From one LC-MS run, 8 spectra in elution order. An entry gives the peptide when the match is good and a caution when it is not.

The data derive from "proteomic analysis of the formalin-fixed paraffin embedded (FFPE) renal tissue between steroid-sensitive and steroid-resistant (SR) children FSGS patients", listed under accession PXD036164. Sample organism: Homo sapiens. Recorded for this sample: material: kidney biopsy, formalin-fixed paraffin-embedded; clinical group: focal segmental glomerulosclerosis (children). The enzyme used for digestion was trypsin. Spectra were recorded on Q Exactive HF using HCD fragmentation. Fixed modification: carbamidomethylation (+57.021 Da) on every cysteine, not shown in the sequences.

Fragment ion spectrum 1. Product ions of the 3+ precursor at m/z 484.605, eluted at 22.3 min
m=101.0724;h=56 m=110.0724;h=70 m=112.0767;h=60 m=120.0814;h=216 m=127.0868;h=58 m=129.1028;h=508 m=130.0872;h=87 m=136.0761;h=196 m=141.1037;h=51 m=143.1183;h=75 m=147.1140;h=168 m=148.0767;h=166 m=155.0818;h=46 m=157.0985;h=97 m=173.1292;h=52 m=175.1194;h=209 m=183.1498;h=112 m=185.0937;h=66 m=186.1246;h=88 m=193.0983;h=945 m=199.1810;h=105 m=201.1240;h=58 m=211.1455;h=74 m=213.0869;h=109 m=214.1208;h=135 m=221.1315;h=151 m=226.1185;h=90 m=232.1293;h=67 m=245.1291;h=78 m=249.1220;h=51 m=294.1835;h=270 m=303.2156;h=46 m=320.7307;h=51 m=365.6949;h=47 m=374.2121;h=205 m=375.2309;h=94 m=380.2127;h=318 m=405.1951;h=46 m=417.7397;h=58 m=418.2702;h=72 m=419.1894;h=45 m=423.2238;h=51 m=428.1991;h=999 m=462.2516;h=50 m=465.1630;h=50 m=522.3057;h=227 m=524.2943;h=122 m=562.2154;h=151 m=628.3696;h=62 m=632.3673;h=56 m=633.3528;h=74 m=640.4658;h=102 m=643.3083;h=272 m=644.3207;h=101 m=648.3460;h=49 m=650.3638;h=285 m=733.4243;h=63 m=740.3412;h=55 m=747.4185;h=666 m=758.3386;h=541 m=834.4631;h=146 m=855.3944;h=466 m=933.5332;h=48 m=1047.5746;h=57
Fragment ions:
- y1, 175.12
- y3, 418.27
- y5, 632.37
- y6, 733.42
- y7, 834.46
- y7++, 417.74
- y8, 933.53
- y9, 1047.57
- y9++, 524.29
- y11++, 648.35
- b2, 157.10
- a2, 129.10
- imm F, 120.08
Best hit: GVTFNVTTVDTK[+14.0157]R, uncertain; GVTFNVTTVD[+14.0157]TKR, outside chance
Neutral mass: 1450.793 Da

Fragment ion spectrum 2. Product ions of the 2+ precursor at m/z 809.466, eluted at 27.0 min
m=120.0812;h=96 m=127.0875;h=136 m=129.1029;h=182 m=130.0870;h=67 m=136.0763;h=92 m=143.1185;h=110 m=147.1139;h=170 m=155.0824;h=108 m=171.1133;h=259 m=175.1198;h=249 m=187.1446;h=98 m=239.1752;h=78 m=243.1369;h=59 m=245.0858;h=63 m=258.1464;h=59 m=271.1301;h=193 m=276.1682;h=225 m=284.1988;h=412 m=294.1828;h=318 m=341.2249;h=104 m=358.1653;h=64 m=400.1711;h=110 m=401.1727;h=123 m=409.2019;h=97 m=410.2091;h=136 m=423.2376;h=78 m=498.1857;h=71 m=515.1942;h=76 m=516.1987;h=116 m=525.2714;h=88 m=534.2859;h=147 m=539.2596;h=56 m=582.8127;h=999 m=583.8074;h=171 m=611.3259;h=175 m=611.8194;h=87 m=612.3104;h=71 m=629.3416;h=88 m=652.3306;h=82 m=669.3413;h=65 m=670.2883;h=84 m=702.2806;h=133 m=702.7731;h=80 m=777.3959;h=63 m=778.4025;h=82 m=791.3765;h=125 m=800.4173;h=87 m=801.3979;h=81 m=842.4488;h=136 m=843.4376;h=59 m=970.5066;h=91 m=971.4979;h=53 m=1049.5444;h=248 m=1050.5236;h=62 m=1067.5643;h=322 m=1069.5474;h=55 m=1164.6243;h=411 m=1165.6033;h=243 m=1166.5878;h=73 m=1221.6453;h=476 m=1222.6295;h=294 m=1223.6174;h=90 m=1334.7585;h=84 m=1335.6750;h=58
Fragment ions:
- y1, 175.12
- y6, 629.34
- y8, 842.45
- y10, 970.51
- y11, 1067.56
- y11++, 534.29
- y12, 1164.62
- y12++, 582.81
- y13, 1221.65
- y13++, 611.33
- b2, 171.11
- b3, 284.20
- y6-NH3, 612.31
- y11-H2O, 1049.54
- y11-NH3, 1050.52
- y11-H2O++, 525.27
- a2, 143.12
- internal GP-CO, 127.09
- internal GP, 155.08
Best hit: AVLLGPPGAGK[+27.9949]GTQAPR, probable
Source protein: Adenylate kinase 2, mitochondrial (AK2, P54819); Protein positions: 18-34; Neutral mass: 1616.917 Da

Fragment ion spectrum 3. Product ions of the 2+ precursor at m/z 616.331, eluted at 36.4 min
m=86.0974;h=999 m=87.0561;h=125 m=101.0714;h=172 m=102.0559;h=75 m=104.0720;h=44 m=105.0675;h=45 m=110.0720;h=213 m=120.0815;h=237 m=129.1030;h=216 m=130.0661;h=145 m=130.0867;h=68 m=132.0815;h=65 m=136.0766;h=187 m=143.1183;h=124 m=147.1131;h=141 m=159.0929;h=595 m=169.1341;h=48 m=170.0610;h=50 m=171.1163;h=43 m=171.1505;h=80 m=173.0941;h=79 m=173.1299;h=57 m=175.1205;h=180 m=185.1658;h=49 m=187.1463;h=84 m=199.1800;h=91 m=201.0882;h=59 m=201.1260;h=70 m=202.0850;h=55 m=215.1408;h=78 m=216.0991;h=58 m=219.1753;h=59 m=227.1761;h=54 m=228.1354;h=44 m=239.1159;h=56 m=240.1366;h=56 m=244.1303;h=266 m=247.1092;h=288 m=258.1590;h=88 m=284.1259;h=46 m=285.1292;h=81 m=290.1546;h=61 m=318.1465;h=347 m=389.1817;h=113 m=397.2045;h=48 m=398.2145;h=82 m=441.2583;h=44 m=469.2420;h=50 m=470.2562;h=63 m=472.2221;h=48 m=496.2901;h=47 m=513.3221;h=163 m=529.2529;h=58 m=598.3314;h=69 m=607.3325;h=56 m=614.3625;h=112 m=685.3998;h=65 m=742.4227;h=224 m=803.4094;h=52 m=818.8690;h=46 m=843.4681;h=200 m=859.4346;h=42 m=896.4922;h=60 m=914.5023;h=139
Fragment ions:
- y1, 175.12
- y5, 513.32
- y6, 614.36
- y7, 685.40
- y8, 742.42
- y9, 843.47
- y10, 914.50
- b2, 247.11
- b3, 318.15
- b4, 389.18
- y5-NH3, 496.29
- y10-H2O, 896.49
- b5-H2O, 472.22
- a3, 290.15
- internal AT, 173.09
- internal AAT, 244.13
- imm L/I, 86.10
- imm F, 120.08
Best hit: [+27.9949]-FAAATGATPIAGR, probable
Neutral mass: 1230.647 Da

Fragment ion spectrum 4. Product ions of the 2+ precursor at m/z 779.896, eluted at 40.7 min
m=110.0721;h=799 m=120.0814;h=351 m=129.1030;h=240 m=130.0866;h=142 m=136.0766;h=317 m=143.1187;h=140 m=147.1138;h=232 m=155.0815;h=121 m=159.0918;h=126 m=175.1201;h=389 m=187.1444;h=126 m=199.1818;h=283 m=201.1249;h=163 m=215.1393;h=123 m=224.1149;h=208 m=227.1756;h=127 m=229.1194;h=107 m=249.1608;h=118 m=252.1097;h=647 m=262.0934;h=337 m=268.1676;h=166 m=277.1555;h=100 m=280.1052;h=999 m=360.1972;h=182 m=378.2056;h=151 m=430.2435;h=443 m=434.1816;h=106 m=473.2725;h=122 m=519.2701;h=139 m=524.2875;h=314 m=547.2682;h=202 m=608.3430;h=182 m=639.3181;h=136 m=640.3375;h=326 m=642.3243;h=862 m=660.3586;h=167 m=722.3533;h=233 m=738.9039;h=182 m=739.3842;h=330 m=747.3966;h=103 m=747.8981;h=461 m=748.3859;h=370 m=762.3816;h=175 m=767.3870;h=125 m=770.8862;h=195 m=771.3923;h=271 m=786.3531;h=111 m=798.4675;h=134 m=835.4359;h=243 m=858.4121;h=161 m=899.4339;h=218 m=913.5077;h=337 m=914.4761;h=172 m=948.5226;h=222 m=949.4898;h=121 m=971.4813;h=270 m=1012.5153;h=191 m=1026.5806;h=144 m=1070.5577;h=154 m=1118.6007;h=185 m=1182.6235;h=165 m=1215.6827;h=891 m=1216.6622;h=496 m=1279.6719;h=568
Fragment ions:
- y1, 175.12
- y4, 524.29
- y5, 639.32
- y6, 786.35
- y7, 899.43
- y8, 1012.52
- y10, 1182.62
- y11, 1279.67
- y11++, 640.34
- b2, 280.11
- b4, 434.18
- b5, 547.27
- b6, 660.36
- y6-CH4SO, 722.35
- y7-CH4SO, 835.44
- y8-CH4SO, 948.52
- y11-CH4SO, 1215.68
- y11-CH4SO++, 608.34
- b2-H2O, 262.09
- b6-H2O, 642.32
- a2, 252.11
- a5, 519.27
- parent-CH4SO++, 747.90
- parent-H2O++, 770.89
- parent-NH3++, 771.39
- internal PG, 155.08
- internal LL-CO, 199.18
- internal LL, 227.18
- internal PGL, 268.17
- imm H, 110.07
- imm F, 120.08
Best hit: [+27.9949]-NHPGLLLM[+15.9949]DTTFR, favoured
Neutral mass: 1557.777 Da

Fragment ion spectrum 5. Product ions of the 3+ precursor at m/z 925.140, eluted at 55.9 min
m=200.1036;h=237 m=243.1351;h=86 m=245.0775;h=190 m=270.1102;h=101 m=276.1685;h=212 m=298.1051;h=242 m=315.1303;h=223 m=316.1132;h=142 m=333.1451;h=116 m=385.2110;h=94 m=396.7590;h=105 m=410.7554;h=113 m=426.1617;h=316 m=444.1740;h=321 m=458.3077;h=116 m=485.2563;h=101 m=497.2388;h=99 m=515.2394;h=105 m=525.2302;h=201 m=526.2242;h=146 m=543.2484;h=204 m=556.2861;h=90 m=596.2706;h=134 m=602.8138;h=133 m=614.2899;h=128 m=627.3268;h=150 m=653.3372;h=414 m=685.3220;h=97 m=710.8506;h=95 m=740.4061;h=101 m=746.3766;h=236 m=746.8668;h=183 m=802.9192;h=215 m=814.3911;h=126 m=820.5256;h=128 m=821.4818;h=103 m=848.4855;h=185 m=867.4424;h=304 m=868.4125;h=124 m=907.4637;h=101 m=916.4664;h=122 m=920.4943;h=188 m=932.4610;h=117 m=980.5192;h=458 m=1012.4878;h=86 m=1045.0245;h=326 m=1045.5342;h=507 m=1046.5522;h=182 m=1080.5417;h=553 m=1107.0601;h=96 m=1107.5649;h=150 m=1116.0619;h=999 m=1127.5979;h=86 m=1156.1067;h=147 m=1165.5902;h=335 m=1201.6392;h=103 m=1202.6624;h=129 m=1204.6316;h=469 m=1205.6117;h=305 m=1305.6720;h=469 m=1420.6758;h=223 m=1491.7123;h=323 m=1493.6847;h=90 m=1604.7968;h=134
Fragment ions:
- y2, 276.17
- y7, 848.49
- y10, 1107.56
- y11, 1204.63
- y11++, 602.81
- y12, 1305.67
- y12++, 653.34
- y13, 1420.68
- y13++, 710.85
- y14, 1491.71
- y14++, 746.38
- y15, 1604.80
- y15++, 802.92
- y16++, 867.44
- y18++, 980.52
- y19++, 1045.02
- y20++, 1080.54
- y21++, 1116.06
- y22++, 1165.59
- b2, 245.08
- b3, 316.11
- b4, 444.17
- b5, 543.25
- b6, 614.29
- b7, 685.32
- y21-H2O++, 1107.06
- b3-H2O, 298.11
- b4-H2O, 426.16
- b5-H2O, 525.23
- b5-NH3, 526.22
- b6-H2O, 596.27
- internal AQ, 200.10
- internal EI, 243.14
- internal DAQ, 315.13
- internal AAEI, 385.21
- y19++ isotope, 1045.53
Best hit: EDAQVAAEILEIADTPSGDK[+14.0157]TSLETR, favoured; EDAQVAAEILEIADTPSGDKTSLE[+14.0157]TR, outside chance
Source protein: Annexin A6 (ANXA6, P08133); Protein positions: 521-546; Neutral mass: 2772.398 Da

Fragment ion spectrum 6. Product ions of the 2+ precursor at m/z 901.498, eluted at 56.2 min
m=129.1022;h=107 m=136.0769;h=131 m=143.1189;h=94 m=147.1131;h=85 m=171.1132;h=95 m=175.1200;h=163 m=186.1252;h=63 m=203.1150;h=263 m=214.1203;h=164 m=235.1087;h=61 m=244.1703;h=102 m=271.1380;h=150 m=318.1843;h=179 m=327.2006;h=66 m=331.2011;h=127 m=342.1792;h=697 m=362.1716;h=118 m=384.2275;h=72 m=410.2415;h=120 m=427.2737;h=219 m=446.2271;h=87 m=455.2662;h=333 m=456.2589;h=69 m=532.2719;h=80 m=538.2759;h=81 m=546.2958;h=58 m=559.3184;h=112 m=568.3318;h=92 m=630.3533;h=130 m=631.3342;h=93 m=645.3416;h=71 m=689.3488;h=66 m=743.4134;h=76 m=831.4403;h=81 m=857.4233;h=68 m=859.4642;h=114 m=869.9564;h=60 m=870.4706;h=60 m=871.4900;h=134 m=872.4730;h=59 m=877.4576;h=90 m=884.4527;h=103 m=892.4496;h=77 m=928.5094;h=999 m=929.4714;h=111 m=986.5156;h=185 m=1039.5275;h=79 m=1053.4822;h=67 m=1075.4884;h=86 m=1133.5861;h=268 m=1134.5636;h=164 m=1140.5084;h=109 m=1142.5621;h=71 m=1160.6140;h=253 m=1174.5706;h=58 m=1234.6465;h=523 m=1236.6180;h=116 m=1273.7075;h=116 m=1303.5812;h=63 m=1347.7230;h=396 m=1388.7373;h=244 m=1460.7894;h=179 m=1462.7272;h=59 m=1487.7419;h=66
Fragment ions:
- y1, 147.11
- y2, 244.17
- y3, 331.20
- y4, 446.23
- y5, 559.32
- y6, 630.35
- y8, 871.49
- y9, 986.52
- y10, 1133.59
- y11, 1234.65
- y12, 1347.72
- y13, 1460.79
- b4, 342.18
- b5, 455.27
- y1-H2O, 129.10
- internal GGK[+27.9949]I, 384.23
Best hit: AGGK[+27.9949]ILTFDQLALDSPK, probable
Source protein: Large ribosomal subunit protein eL18 (RPL18, Q07020); Protein positions: 116-132; Neutral mass: 1800.981 Da

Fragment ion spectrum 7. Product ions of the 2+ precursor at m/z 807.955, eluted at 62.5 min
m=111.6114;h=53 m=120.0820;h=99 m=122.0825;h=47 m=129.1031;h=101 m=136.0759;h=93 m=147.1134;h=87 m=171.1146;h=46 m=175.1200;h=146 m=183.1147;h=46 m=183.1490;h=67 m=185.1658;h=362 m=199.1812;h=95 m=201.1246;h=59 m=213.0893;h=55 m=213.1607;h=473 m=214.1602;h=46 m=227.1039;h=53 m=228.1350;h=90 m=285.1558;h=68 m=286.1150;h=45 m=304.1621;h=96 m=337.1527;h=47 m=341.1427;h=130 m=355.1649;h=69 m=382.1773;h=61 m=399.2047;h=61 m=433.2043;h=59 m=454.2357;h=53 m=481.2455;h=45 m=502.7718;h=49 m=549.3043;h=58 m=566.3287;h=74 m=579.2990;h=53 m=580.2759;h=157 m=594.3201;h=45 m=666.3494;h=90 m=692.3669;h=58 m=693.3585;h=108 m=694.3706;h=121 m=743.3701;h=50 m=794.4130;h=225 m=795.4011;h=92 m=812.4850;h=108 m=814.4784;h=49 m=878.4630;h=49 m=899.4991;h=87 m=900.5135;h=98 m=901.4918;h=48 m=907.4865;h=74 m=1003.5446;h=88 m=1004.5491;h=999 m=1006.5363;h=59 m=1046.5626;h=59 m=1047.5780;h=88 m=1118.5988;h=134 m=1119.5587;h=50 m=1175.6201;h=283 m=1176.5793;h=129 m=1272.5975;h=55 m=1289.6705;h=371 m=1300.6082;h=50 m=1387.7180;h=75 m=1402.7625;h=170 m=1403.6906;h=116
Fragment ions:
- y1, 175.12
- y2, 304.16
- y3, 433.20
- y4, 580.28
- y5, 693.36
- y6, 794.41
- y7, 907.49
- y8, 1004.55
- y8++, 502.77
- y9, 1118.60
- y10, 1175.62
- y11, 1289.67
- y12, 1402.76
- b2, 213.16
- y10-H2O++, 579.30
- y11-NH3, 1272.60
- b6-NH3, 594.32
- a2, 185.17
- internal IN, 228.14
- internal ING, 285.16
- internal NGN, 286.12
- imm F, 120.08
Best hit: LVINGNPITIFQ[+0.9840]ER, secure
Source protein: Glyceraldehyde-3-phosphate dehydrogenase (GAPDH, P04406); Protein positions: 67-80; Neutral mass: 1613.895 Da

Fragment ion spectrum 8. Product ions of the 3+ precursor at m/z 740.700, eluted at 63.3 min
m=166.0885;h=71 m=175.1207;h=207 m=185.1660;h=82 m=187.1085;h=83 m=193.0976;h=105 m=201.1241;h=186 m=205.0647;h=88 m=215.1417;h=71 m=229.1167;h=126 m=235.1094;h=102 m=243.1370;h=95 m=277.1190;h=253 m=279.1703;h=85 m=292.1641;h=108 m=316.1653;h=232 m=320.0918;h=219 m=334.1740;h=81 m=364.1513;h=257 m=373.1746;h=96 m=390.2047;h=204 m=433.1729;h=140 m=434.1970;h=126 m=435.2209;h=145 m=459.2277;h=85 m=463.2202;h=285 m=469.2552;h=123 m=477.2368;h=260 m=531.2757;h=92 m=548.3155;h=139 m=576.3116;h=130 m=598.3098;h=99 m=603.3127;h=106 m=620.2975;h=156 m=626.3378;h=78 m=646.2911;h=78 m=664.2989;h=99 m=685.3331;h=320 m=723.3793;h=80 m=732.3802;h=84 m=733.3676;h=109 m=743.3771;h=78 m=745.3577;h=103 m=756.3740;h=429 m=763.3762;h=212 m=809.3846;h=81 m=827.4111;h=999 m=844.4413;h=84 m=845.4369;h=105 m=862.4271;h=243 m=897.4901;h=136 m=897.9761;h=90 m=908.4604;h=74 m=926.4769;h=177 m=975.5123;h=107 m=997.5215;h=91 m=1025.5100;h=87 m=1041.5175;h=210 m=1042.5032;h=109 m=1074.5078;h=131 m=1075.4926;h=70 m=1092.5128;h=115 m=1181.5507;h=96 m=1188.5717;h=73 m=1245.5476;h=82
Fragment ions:
- y1, 175.12
- y3, 469.26
- y4, 598.31
- y5, 685.33
- y6, 756.37
- y7, 827.41
- y8, 926.48
- y9, 1041.52
- y11, 1245.55
- b6, 664.30
- b7, 763.38
- b8, 862.43
- b9, 975.51
- y7-H2O, 809.38
- y8-H2O, 908.46
- b6-H2O, 646.29
- b7-H2O, 745.36
- b7-H2O++, 373.17
- b8-H2O, 844.44
- internal GM[+15.9949]D, 320.09
- internal SEF, 364.15
Best hit: AGYTDK[+27.9949]VVIGM[+15.9949]DVAASEFFR, favoured; [+27.9949]-AGYTDKVVIGM[+15.9949]DVAASEFFR, outside chance
Source protein: Alpha-enolase (ENO1, P06733); Protein positions: 234-253; Neutral mass: 2219.078 Da